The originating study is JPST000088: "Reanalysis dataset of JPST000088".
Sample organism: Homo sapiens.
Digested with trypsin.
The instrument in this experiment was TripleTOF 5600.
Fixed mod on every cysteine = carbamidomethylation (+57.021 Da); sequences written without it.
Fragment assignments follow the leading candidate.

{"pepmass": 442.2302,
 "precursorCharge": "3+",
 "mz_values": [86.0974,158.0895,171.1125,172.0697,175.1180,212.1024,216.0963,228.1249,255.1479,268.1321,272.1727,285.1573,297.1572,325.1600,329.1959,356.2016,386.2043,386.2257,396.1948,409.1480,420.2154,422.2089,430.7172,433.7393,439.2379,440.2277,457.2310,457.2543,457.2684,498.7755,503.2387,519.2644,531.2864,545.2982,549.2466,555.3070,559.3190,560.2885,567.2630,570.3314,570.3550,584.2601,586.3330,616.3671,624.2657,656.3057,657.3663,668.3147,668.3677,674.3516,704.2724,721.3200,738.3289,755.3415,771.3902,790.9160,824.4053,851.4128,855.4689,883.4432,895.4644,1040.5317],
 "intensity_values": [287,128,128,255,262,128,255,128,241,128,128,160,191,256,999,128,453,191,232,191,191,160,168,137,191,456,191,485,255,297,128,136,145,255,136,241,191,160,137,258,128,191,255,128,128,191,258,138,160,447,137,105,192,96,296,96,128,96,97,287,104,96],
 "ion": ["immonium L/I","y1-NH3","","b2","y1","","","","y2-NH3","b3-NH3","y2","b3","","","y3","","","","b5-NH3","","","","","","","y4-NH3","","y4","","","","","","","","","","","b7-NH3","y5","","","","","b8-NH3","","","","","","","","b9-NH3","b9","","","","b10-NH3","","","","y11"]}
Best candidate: GNLGAGNGNLQGPR (near certain, 99%)
Modified residues: none; Monoisotopic mass: 1323.6644 Da; Intensity explained: 37%; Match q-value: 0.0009; Source protein: Matrin-3 (MATR3, P43243); Position in protein: 374-387; Measured neutral mass: 1323.669 Da; Residues whose order the peaks leave open: G1-N2, G4-N9